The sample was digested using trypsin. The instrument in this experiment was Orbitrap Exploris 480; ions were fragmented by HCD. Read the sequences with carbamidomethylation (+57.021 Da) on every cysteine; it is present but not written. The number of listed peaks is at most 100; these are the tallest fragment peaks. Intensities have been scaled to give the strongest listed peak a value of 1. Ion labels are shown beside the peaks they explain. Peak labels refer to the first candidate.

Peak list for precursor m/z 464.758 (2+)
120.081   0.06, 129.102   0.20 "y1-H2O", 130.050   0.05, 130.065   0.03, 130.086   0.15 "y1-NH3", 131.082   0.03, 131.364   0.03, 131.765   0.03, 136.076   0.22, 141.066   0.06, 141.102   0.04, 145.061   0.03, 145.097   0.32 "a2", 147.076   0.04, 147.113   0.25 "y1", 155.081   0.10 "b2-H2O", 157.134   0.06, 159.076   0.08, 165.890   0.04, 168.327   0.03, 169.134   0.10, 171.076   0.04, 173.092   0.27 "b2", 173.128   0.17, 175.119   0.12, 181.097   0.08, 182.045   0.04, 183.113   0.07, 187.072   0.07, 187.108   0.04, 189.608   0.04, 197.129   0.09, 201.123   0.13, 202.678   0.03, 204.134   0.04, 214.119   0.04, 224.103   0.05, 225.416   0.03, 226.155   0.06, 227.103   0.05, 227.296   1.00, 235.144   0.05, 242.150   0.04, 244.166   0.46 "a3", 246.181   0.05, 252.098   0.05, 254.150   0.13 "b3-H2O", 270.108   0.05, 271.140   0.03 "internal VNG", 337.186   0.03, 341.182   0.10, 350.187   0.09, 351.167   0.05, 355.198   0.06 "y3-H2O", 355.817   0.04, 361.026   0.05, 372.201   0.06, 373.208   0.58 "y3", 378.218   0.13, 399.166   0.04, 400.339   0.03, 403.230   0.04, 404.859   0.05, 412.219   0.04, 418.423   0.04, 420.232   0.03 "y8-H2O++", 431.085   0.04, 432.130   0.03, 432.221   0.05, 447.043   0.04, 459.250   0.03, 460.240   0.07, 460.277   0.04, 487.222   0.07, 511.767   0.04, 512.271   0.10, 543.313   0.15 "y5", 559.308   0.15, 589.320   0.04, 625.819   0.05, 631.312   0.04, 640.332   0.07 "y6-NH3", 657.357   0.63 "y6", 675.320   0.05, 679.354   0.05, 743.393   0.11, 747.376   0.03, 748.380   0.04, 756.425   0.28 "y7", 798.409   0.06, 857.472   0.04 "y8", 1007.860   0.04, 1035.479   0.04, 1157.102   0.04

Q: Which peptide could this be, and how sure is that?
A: ATVNGLPEK (0.95)

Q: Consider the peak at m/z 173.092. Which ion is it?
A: Peak at m/z 173.092, assigned b2: the first 2 residues (AT), charge 1+.

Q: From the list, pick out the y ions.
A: y1, y3, y5, y6, y7 and y8.

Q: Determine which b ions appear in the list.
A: b2.

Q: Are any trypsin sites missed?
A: None.